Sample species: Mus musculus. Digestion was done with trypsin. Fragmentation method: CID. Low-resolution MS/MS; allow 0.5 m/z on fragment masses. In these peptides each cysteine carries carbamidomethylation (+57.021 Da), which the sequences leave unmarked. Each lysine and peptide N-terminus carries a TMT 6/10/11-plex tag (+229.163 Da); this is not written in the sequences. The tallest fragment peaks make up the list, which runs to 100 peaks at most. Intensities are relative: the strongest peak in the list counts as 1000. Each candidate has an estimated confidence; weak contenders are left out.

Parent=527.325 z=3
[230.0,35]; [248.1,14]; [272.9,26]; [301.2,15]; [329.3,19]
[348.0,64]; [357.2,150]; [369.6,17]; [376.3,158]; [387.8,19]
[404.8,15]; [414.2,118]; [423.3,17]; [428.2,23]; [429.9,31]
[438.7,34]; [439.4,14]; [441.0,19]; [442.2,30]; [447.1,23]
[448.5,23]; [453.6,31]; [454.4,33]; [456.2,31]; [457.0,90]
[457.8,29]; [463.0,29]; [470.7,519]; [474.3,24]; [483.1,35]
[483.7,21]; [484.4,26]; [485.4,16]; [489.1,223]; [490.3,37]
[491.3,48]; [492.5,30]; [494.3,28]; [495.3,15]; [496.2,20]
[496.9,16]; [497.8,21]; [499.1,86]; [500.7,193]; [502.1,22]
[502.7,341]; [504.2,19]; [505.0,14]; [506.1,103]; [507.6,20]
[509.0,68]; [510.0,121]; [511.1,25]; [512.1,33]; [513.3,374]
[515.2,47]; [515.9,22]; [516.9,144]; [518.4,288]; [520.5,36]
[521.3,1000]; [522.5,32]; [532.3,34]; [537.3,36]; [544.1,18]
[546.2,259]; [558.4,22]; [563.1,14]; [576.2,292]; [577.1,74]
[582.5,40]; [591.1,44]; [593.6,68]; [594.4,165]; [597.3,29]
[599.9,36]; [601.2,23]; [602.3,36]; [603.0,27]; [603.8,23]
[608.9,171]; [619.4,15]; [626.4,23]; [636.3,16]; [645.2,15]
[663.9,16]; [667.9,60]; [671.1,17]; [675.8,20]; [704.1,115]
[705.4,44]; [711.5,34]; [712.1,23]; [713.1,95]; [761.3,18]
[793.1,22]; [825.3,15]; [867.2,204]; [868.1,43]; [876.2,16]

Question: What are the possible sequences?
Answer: VVYIYHSLK
How sure: near certain

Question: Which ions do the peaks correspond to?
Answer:
- 489.1: y2
- 576.2: y3
- 713.1: y4
- 357.2: y4²⁺
- 591.1: b3
- 704.1: b4
- 867.2: b5
- 502.7: b6²⁺
- 546.2: b7²⁺
- 521.3: prec-H2O³⁺
- 490.3: y2 M+1
- 577.1: y3 M+1
- 868.1: b5 M+1

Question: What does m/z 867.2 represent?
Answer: Peak m/z 867.2 -> b5: the first 5 residues (VVYIY), charge 1+.

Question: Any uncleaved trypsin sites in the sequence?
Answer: There are none.